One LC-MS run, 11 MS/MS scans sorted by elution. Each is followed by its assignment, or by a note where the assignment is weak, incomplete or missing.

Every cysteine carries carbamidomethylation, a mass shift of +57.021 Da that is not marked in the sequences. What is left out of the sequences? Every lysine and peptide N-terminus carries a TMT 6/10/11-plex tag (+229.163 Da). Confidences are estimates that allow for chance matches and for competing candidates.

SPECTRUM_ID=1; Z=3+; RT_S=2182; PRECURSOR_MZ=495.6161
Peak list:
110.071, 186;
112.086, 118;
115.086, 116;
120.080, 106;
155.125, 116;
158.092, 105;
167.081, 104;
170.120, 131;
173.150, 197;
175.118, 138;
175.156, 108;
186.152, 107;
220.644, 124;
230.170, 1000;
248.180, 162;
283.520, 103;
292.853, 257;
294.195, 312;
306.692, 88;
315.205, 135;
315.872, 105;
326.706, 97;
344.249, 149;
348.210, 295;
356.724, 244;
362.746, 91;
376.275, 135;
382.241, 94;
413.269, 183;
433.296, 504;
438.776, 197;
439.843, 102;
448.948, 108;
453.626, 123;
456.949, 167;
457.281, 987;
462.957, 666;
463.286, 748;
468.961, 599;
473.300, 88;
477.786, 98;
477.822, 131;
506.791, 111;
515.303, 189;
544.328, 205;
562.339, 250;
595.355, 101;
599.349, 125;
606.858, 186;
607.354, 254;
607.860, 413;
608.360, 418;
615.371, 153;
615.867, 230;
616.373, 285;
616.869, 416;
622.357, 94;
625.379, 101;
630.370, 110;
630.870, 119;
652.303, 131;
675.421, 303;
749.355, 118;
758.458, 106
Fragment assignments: 376.275 is y1 +K; 433.296 is y2 +G; 562.339 is y3 +E; 675.421 is y4 +L; 473.300 is b2 +RS; 315.205 is b3^2 +R; 544.328 is y3-18; 758.458 is y5-98; 306.692 is b3-17^2; 356.724 is b4-98^2; 413.269 is b5-98^2; 477.786 is b6-98^2; 462.957 is precursor-98^3; 112.086 is imm R-17; 230.170 is tag ion
Proposed peptide: RSRT[+79.9663]LEGK
Chance of being right: 0.98
Calculated monoisotopic mass: 1483.8278 Da | Error: -0.9 ppm | Share of listed intensity explained: 29% | Bonds covered: 6 of 7

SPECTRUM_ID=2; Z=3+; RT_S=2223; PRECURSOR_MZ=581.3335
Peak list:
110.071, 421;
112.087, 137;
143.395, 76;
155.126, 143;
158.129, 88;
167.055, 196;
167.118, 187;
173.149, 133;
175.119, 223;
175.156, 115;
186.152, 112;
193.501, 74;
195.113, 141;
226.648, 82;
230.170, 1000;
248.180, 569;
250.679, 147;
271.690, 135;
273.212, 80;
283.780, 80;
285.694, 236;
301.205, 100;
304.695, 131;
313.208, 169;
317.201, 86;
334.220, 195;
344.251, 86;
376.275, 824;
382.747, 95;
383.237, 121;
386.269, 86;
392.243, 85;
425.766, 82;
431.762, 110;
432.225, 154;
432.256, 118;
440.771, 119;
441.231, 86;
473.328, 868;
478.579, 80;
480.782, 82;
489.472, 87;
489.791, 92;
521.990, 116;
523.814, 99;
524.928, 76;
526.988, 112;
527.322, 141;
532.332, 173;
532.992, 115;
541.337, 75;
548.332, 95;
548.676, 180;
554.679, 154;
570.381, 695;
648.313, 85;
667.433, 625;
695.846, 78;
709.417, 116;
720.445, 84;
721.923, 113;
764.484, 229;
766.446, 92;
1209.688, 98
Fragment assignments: 376.275 is y1 +K; 473.328 is y2 +P; 570.381 is y3 +P; 285.694 is y3^2; 667.433 is y4 +P; 334.220 is y4^2; 764.484 is y5 +P; 382.747 is y5^2; 386.269 is b1 +R; 271.690 is b2^2 +R; 441.231 is b5^2 +T[+79.9663]AS; 313.208 is b3-98^2; 392.243 is b5-98^2; 432.225 is b5-18^2; 440.771 is b6-98^2; 548.676 is precursor-98^3; 167.118 is internal PP-28; 195.113 is internal PP; 112.087 is imm R-17; 230.170 is tag ion
Proposed peptide: RRT[+79.9663]ASPPPPPK
Chance of being right: 0.65
Alternatives: RRTAS[+79.9663]PPPPPK (confidence 0.30)
Positional isomers that this scan does not fully resolve.

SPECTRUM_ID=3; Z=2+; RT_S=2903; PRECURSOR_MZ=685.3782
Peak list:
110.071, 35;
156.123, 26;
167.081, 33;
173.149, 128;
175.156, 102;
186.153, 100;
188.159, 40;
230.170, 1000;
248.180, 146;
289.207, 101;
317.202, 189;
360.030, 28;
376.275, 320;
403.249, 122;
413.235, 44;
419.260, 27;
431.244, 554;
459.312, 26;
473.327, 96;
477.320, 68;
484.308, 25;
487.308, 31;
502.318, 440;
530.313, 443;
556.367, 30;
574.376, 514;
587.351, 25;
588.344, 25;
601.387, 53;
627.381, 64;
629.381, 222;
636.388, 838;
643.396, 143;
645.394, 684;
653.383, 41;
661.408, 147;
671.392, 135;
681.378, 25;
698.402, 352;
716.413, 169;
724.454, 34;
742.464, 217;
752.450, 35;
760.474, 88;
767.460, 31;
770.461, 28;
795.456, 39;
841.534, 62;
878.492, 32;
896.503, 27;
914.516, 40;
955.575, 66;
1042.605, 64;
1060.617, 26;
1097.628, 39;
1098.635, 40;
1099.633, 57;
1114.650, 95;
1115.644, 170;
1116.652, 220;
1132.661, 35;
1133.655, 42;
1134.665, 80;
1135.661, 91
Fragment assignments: 376.275 is y1 +K; 477.320 is y2 +T; 574.376 is y3 +P; 317.202 is b1 +S; 431.244 is b2 +N; 530.313 is b3 +V; 629.381 is b4 +V; 459.312 is y2-18; 556.367 is y3-18; 643.396 is y4-98; 742.464 is y5-98; 841.534 is y6-98; 955.575 is y7-98; 413.235 is b2-18; 698.402 is b5-98; 795.456 is b6-98; 896.503 is b7-98; 289.207 is a1; 403.249 is a2; 502.318 is a3; 601.387 is a4; 636.388 is precursor-98^2; 230.170 is tag ion
Proposed peptide: SNVVS[+79.9663]PTK
Chance of being right: 0.99
Calculated monoisotopic mass: 1368.7420 Da | Error: -0.1 ppm | Share of listed intensity explained: 63% | Bonds covered: 7 of 7

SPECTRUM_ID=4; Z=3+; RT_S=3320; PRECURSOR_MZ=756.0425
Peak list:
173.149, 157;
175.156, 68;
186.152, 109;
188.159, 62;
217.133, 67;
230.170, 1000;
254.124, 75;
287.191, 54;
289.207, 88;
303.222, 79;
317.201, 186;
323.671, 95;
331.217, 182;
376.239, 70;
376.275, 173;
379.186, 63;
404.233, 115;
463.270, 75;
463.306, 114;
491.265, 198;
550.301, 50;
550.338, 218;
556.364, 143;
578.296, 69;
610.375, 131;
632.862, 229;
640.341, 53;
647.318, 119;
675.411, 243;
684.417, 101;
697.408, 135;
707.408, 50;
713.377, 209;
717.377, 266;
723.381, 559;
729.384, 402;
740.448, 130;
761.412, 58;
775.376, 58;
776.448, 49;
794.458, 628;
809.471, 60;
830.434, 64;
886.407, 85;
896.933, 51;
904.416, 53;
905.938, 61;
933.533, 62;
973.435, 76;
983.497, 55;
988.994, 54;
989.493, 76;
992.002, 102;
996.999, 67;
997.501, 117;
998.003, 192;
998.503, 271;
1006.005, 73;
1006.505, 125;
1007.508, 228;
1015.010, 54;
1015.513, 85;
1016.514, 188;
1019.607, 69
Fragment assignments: 376.275 is y1 +K; 463.306 is y2 +S; 550.338 is y3 +S; 697.408 is y4 +F; 794.458 is y5 +P; 632.862 is y9^2; 761.412 is y11^2 +QE; 317.201 is b1 +S; 404.233 is b2 +S; 491.265 is b3 +S; 578.296 is b4 +S; 776.448 is y5-18; 933.533 is y6-17; 647.318 is b5-98; 775.376 is b6-98; 904.416 is b7-98; 896.933 is b15-98^2; 289.207 is a1; 376.239 is a2; 463.270 is a3; 550.301 is a4; 723.381 is precursor-98^3; 230.170 is tag ion
Proposed peptide: SSSSS[+79.9663]QESLNRPFSSK
Chance of being right: 0.95
Calculated monoisotopic mass: 2265.1044 Da | Error: +0.6 ppm | Share of listed intensity explained: 47% | Bonds covered: 11 of 15

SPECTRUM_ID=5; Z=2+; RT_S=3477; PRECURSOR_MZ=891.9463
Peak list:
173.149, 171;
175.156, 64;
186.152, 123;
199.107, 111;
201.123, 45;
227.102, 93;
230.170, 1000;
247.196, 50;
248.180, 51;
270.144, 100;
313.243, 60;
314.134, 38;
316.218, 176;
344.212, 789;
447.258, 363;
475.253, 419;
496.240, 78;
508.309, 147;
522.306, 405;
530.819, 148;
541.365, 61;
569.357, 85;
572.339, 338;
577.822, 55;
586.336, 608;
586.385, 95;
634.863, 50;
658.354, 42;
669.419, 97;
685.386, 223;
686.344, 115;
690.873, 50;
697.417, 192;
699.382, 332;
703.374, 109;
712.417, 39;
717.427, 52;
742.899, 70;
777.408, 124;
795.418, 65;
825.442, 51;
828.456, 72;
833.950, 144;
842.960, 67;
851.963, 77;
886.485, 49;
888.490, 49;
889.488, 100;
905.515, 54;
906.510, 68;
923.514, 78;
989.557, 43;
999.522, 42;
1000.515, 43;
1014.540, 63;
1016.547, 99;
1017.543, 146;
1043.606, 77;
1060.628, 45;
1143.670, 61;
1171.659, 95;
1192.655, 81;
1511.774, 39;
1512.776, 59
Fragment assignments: 344.212 is b1 +N; 475.253 is b2 +M; 686.344 is b4 +PN; 1043.606 is b5 +K; 522.306 is b5^2; 1171.659 is b6 +Q; 586.336 is b6^2; 634.863 is b7^2 +P; 699.382 is b8^2 +E; 742.899 is b9^2 +S; 201.123 is y2-98; 577.822 is b6-17^2; 690.873 is b8-17^2; 777.408 is b10-98^2; 316.218 is a1; 447.258 is a2; 658.354 is a4; 1143.670 is a6; 842.960 is precursor-98^2; 199.107 is internal PE-28; 227.102 is internal PE; 314.134 is internal PES; 569.357 is internal PNK; 697.417 is internal PNKQ; 712.417 is internal KQPE; 923.514 is internal PNKQPE; 230.170 is tag ion
Proposed peptide: NMPNKQPESS[+79.9663]L
Chance of being right: 0.90
Alternatives: NMPNKQPES[+79.9663]SL (confidence 0.05)
Positional isomers that this scan does not fully resolve.
Calculated monoisotopic mass: 1781.8789 Da | Error: -0.5 ppm | Share of listed intensity explained: 62% | Bonds covered: 8 of 10

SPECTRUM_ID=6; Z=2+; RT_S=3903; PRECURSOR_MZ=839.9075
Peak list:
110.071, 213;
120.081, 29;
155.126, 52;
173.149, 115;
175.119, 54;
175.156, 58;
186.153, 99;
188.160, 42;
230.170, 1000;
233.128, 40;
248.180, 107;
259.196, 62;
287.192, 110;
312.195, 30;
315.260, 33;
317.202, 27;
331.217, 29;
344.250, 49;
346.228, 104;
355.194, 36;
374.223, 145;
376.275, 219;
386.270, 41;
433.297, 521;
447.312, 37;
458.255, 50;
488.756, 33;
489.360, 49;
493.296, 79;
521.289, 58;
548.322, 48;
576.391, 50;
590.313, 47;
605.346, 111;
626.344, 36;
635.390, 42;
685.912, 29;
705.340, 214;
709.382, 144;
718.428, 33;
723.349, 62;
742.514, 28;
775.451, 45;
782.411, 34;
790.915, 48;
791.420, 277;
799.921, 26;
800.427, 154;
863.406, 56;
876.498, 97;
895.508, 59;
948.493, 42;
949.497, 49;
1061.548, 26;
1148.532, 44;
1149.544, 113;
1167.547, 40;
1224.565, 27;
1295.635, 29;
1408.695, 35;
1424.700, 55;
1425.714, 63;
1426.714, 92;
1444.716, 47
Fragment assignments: 376.275 is y1 +K; 433.297 is y2 +G; 548.322 is y3 +D; 605.346 is y4 +G; 718.428 is y5 +L; 775.451 is y6 +G; 876.498 is y7 +T; 287.192 is b1 +G; 374.223 is b2 +S; 521.289 is b3 +F; 590.313 is b4-98; 705.340 is b5-98; 863.406 is b7-98; 1148.532 is b10-98; 259.196 is a1; 346.228 is a2; 493.296 is a3; 790.915 is precursor-98^2; 120.081 is imm F; 230.170 is tag ion
Proposed peptide: GSFS[+79.9663]DTGLGDGK
Chance of being right: 0.90
Alternatives: GSFSDT[+79.9663]GLGDGK (confidence 0.10)
Positional isomers that this scan does not fully resolve.
Calculated monoisotopic mass: 1677.8017 Da | Error: -0.7 ppm | Share of listed intensity explained: 53% | Bonds covered: 10 of 11

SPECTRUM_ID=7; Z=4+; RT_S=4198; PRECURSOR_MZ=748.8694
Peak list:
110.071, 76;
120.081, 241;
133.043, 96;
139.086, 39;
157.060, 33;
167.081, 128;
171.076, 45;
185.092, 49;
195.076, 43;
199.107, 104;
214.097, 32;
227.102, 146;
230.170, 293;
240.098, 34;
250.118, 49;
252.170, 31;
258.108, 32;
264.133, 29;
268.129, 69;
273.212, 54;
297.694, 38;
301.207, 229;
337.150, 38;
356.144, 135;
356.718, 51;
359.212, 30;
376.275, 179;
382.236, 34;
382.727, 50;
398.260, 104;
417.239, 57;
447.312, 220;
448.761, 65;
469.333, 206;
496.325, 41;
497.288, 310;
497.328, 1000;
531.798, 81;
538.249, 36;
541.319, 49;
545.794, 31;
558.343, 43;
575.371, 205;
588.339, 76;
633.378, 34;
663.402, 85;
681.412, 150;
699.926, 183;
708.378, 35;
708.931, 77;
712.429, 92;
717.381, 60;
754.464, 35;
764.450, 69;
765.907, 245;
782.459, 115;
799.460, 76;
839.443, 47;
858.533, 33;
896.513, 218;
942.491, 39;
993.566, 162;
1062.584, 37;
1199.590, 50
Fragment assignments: 376.275 is y1 +K; 447.312 is y2 +A; 575.371 is y3 +Q; 712.429 is y4 +H; 356.718 is y4^2; 799.460 is y5 +S; 896.513 is y6 +P; 448.761 is y6^2; 993.566 is y7 +P; 497.288 is y7^2; 301.207 is b1 +A; 398.260 is b2 +P; 497.328 is b3 +V; 681.412 is b5 +PS; 782.459 is b6 +T; 942.491 is b7 +C; 558.343 is y3-17; 1062.584 is y8-98; 531.798 is y8-98^2; 588.339 is y9-98^2; 717.381 is y11-98^2; 765.907 is y12-98^2; 839.443 is y13-98^2; 663.402 is b5-18; 764.450 is b6-18; 1199.590 is b10-18; 273.212 is a1; 469.333 is a3; 754.464 is a6; 167.081 is internal PS-18; 185.092 is internal PS; 199.107 is internal PE-28; 227.102 is internal PE; 356.144 is internal PEE; 110.071 is imm H; 120.081 is imm F; 133.043 is imm C(cam); 230.170 is tag ion
Proposed peptide: APVPSTCSSTFPEELS[+79.9663]PPSHQAK
Chance of being right: 0.99
Calculated monoisotopic mass: 2991.4455 Da | Error: +1.0 ppm | Share of listed intensity explained: 82% | Bonds covered: 13 of 22

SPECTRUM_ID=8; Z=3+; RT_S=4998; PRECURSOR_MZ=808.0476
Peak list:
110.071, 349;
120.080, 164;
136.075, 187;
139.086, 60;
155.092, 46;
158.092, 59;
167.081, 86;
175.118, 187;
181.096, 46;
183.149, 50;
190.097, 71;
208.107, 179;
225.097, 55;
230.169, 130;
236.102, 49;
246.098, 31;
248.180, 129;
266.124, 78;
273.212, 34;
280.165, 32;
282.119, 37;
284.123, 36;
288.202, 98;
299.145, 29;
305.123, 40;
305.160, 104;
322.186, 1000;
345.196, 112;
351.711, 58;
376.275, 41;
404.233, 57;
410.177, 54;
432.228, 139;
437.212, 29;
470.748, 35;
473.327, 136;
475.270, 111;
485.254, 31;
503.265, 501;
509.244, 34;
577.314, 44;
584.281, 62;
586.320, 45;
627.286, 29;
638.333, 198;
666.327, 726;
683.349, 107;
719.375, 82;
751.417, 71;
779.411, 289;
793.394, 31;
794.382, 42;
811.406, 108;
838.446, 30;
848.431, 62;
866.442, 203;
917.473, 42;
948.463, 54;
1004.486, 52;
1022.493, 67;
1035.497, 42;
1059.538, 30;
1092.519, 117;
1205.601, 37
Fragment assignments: 175.118 is y1 +R; 322.186 is y2 +F; 437.212 is y3 +D; 584.281 is y4 +F; 683.349 is y5 +V; 811.406 is y6 +Q; 948.463 is y7 +H; 1035.497 is y8 +S; 1092.519 is y9 +G; 1205.601 is y10 +L; 345.196 is b1 +D; 432.228 is b2 +S; 503.265 is b3 +A; 666.327 is b4 +Y; 779.411 is b5 +I; 866.442 is b6 +S; 158.092 is y1-17; 305.160 is y2-17; 793.394 is y6-18; 794.382 is y6-17; 509.244 is y8-18^2; 485.254 is b3-18; 848.431 is b6-18; 1022.493 is b8-98; 404.233 is a2; 475.270 is a3; 638.333 is a4; 751.417 is a5; 838.446 is a6; 225.097 is internal SH; 266.124 is internal HQ; 282.119 is internal GSH; 410.177 is internal GSHQ; 110.071 is imm H; 120.080 is imm F; 136.075 is imm Y; 230.169 is tag ion
Proposed peptide: DSAYISSS[+79.9663]PLGSHQVFDFR
Chance of being right: 0.85
Alternatives: DSAYISS[+79.9663]SPLGSHQVFDFR (confidence 0.15)
Positional isomers that this scan does not fully resolve.
Calculated monoisotopic mass: 2421.1205 Da | Error: +0.2 ppm | Share of listed intensity explained: 78% | Bonds covered: 16 of 18

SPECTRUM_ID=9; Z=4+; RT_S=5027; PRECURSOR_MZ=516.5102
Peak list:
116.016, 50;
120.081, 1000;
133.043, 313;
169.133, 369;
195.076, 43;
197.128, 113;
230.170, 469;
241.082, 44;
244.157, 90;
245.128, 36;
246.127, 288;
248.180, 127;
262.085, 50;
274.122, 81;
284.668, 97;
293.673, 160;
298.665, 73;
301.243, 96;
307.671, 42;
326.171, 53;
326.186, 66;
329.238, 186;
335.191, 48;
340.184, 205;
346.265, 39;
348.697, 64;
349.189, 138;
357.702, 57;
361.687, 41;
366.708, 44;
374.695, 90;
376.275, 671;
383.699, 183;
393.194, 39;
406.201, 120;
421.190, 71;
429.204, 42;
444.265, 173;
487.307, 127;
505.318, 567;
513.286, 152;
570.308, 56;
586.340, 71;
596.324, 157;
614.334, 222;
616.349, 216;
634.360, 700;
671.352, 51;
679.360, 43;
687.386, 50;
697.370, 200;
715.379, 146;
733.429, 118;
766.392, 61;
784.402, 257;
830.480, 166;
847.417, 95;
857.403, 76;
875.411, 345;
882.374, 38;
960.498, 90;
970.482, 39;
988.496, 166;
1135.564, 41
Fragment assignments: 376.275 is y1 +K; 505.318 is y2 +E; 634.360 is y3 +E; 733.429 is y4 +V; 830.480 is y5 +P; 329.238 is b1 +V; 444.265 is b2 +D; 487.307 is y2-18; 244.157 is y2-18^2; 616.349 is y3-18; 513.286 is b3-98; 614.334 is b4-98; 715.379 is b5-98; 875.411 is b6-98; 988.496 is b7-98; 1135.564 is b8-98; 301.243 is a1; 169.133 is internal PV-28; 197.128 is internal PV; 245.128 is internal FP; 246.127 is internal CL-28; 262.085 is internal TC; 274.122 is internal CL; 326.171 is internal PVE; 421.190 is internal CLF; 120.081 is imm F; 133.043 is imm C(cam); 230.170 is tag ion
Proposed peptide: VDS[+79.9663]TTCLFPVEEK
Chance of being right: 0.90
Alternatives: VDST[+79.9663]TCLFPVEEK (confidence 0.10)
Positional isomers that this scan does not fully resolve.
Calculated monoisotopic mass: 2062.0100 Da | Error: +0.8 ppm | Share of listed intensity explained: 69% | Bonds covered: 7 of 12

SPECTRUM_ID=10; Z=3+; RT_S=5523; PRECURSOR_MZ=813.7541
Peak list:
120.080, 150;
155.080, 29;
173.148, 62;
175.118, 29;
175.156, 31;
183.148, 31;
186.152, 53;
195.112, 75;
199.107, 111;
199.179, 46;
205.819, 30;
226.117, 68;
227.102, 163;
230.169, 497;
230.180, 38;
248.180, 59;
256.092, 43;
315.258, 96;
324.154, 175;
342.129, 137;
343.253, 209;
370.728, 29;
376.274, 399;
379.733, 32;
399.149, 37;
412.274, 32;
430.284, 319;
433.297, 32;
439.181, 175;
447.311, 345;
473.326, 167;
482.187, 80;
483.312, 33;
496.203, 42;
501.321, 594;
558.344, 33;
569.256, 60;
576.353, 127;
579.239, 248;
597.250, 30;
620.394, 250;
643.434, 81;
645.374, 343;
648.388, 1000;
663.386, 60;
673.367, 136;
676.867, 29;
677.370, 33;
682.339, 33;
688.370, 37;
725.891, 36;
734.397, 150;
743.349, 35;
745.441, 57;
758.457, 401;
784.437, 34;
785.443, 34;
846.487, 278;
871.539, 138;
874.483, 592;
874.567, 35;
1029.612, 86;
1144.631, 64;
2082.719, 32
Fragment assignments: 376.274 is y1 +K; 447.311 is y2 +A; 576.353 is y3 +E; 743.349 is y4 +S[+79.9663]; 343.253 is b1 +L; 430.284 is b2 +S; 501.321 is b3 +A; 648.388 is b4 +F; 745.441 is b5 +P; 874.483 is b6 +E; 558.344 is y3-18; 645.374 is y4-98; 758.457 is y5-98; 379.733 is y5-98^2; 871.539 is y6-98; 1029.612 is y8-98; 1144.631 is y9-98; 734.397 is y12-98^2; 412.274 is b2-18; 483.312 is b3-18; 315.258 is a1; 473.326 is a3; 620.394 is a4; 846.487 is a6; 195.112 is internal PP; 199.107 is internal PE-28; 227.102 is internal PE; 324.154 is internal PEP; 342.129 is internal PED; 399.149 is internal PEDG; 439.181 is internal PPED; 496.203 is internal PPEDG; 597.250 is internal PPEDGT; 120.080 is imm F; 230.169 is tag ion
Proposed peptide: LSAFPEPPEDGTLLS[+79.9663]EAK
Chance of being right: 0.99
Calculated monoisotopic mass: 2438.2388 Da | Error: +0.7 ppm | Share of listed intensity explained: 83% | Bonds covered: 10 of 17

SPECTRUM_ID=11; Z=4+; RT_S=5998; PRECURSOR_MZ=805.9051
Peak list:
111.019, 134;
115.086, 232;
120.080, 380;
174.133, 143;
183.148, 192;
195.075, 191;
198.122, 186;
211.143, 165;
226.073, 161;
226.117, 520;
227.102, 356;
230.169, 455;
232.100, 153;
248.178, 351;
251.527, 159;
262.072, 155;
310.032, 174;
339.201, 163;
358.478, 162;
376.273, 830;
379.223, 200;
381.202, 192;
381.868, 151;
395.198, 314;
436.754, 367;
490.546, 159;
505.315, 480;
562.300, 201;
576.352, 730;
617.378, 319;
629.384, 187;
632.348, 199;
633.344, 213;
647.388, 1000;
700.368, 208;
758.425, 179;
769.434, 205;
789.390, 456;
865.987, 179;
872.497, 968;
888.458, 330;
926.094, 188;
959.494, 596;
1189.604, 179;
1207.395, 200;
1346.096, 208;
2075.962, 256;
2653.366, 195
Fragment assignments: 376.273 is y1 +K; 505.315 is y2 +E; 576.352 is y3 +A; 647.388 is y4 +A; 872.497 is y6 +PQ; 436.754 is y6^2; 562.300 is b4; 629.384 is y4-18; 758.425 is y5-17; 379.223 is y5-18^2; 789.390 is b7-98; 888.458 is b8-98; 959.494 is b9-98; 183.148 is internal PL-28; 198.122 is internal PQ-28; 211.143 is internal PL; 226.117 is internal PQ; 339.201 is internal PLQ; 120.080 is imm F; 230.169 is tag ion
Proposed peptide: SSGTAS[+79.9663]SVAFT[+79.9663]PLQGLEIVNPQAAEK
Chance of being right: 0.65
Alternatives: SSGTASS[+79.9663]VAFT[+79.9663]PLQGLEIVNPQAAEK (confidence 0.25)
Positional isomers that this scan does not fully resolve.

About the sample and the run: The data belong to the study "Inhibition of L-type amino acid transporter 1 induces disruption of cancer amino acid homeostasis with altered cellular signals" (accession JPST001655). Taxonomy: Homo sapiens. Experimental condition: material: biliary tract cancer cells; strain: KKU-100; time: 15 min; extract: Fe(III)-IMAC phosphopeptide enrichment. Proteolysis: trypsin. Spectra were acquired on Q Exactive.